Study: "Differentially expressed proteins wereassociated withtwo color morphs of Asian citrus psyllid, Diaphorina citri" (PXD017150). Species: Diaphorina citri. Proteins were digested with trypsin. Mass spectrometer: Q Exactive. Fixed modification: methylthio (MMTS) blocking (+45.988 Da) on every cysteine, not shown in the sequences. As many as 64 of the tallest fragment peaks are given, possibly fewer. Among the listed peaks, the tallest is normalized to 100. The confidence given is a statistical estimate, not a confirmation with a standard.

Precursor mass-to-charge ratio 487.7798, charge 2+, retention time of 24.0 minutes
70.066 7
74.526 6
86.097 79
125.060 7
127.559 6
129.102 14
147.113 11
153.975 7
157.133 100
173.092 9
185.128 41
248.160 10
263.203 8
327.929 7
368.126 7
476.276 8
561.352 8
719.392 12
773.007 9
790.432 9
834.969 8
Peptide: AIDKADLTK
Certainty: 0.98
Modifications: none
Mass error: +0.7 ppm
Protein: Titin-like (LOC103505994, A0A1S3CVD1)
Location: 222-230
Taxon: Diaphorina citri
Measured neutral mass: 973.545 Da
Fragment assignments: 86.097 Imm-L/I, 129.102 y1-H2O, 147.113 y1, 157.133 a2, 185.128 b2, 248.160 y2, 476.276 y4, 790.432 y7